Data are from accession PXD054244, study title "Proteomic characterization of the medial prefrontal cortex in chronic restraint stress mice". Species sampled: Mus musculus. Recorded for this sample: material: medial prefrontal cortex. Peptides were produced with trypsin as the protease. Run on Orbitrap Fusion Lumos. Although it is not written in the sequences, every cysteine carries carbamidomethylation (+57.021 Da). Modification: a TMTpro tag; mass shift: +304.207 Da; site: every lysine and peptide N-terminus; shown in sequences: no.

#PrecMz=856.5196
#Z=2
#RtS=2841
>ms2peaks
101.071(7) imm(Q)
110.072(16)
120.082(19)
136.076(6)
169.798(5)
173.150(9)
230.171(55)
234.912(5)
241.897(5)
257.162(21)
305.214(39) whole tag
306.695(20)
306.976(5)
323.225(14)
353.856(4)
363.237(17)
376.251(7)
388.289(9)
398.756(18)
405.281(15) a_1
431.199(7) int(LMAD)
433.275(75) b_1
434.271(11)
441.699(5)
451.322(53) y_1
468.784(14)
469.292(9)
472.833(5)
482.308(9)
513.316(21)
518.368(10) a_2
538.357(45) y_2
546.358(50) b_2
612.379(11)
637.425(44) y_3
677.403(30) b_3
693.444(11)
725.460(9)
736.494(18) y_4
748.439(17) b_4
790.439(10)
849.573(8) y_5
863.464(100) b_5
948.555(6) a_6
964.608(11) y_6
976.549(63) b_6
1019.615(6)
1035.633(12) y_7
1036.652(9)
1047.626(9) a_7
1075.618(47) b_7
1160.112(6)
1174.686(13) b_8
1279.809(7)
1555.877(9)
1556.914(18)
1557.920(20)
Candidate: QLMADLVVSK
Posterior probability: 99%
Could also be: -
Calculated mass: 1711.0199 Da; Precursor mass error: +2.8 ppm; Intensity explained: 62%; Species: Mus musculus; Residues whose order the peaks leave open: none